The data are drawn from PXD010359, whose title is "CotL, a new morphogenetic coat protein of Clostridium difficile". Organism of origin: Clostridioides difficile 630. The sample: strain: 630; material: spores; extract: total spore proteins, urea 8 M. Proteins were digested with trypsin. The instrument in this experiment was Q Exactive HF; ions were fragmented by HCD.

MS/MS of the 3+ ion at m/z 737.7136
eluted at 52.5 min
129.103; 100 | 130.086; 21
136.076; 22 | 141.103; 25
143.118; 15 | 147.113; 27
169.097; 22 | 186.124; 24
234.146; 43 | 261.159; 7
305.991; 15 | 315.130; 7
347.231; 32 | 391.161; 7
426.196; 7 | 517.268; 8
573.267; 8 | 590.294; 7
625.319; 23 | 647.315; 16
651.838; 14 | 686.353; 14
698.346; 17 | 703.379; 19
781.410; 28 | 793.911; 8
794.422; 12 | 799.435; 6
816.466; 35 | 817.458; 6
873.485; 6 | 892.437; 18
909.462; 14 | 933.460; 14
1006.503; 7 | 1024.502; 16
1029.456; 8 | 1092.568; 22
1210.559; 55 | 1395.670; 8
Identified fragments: 147.113 y1 +K; 234.146 y2 +S; 347.231 y3 +L; 625.319 y5 +YD; 781.410 y7 +GV; 909.462 y8 +Q; 1024.502 y9 +D; 1210.559 y11 +GE; 1395.670 y12 +K(cam); 698.346 y12++; 1006.503 y17++; 590.294 b5; 703.379 b6 +I; 816.466 b7 +I; 651.838 b11++; 793.911 b14++ +QGV; 129.103 y1-H2O; 130.086 y1-NH3; 892.437 y8-NH3; 933.460 y16-NH3++; 426.196 b4-NH3; 573.267 b5-NH3; 686.353 b6-NH3; 799.435 b7-NH3; 261.159 internal FI; 315.130 internal AEN; 391.161 internal ENF; 136.076 imm(Y)
Proposed peptide: KAENFIIK(cam)GEDQGVYDLSK, probability 75%
Observed mass: 2210.119 Da